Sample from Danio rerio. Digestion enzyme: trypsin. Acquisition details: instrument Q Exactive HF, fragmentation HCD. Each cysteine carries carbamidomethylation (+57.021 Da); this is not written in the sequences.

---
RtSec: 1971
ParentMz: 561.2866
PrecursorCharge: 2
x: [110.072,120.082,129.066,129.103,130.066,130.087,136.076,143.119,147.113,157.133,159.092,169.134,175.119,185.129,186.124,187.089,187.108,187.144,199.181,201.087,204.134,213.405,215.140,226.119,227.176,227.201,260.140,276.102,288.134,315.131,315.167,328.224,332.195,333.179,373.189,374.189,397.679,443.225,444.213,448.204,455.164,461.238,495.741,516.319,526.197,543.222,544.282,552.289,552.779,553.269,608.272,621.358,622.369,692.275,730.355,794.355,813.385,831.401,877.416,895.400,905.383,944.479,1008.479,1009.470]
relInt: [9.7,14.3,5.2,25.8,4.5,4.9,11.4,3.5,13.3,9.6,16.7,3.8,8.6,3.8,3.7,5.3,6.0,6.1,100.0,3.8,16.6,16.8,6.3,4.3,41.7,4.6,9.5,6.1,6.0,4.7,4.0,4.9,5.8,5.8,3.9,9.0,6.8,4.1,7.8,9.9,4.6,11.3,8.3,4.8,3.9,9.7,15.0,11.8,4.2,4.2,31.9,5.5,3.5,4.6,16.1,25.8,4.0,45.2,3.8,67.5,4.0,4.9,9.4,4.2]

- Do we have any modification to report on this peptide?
  Yes, report oxidation on M5.

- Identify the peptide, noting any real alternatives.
  LLTWM[+15.9949]QEGK
Est. probability: 99%

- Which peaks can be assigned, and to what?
  y1 147.113
y2 204.134
y3 333.179
y4 461.238
y5 608.272
y6 794.355
y6²⁺ 397.679
y7 895.400
y7²⁺ 448.204
y8 1008.479
b2 227.176
b3 328.224
y1-H2O 129.103
y1-NH3 130.087
y2-H2O 186.124
y2-NH3 187.108
y3-H2O 315.167
y4-H2O 443.225
y4-NH3 444.213
y6-CH4SO 730.355
y7-CH4SO 831.401
y8-H2O²⁺ 495.741
a2 199.181
prec-H2O²⁺ 552.289
prec-NH3²⁺ 552.779
internal-LT-CO 187.144
internal-LT 215.140
internal-TW-CO 260.140
internal-M[+15.9949]Q 276.102
internal-TW 288.134
internal-QEG 315.131
imm(W) 159.092